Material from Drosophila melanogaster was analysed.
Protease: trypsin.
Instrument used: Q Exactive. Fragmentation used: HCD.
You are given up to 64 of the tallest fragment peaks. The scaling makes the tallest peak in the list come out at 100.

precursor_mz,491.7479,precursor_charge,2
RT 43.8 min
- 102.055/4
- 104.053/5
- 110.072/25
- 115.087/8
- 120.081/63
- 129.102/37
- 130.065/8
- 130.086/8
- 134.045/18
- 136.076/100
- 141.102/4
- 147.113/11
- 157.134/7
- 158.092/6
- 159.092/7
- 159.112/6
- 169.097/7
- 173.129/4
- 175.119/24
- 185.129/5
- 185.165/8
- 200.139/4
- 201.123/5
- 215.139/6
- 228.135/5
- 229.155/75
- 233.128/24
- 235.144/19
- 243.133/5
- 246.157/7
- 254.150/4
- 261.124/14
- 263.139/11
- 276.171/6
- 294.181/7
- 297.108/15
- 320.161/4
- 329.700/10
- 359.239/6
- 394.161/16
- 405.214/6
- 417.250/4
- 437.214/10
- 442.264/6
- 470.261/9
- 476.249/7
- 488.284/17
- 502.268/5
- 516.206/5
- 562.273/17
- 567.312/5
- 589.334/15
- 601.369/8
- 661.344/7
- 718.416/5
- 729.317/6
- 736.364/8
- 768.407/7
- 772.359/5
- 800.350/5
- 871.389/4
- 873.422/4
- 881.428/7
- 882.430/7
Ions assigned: 102.055 is E immonium, 120.081 is F immonium, 134.045 is y1+, 136.076 is Y immonium, 276.171 is b2+, 297.108 is y2+, 394.161 is y3+, 405.214 is b3+, 442.264 is int. KELA, 589.334 is b5+
Peptide: FKELAPYD [55%]
Precursor neutral mass: 981.481 Da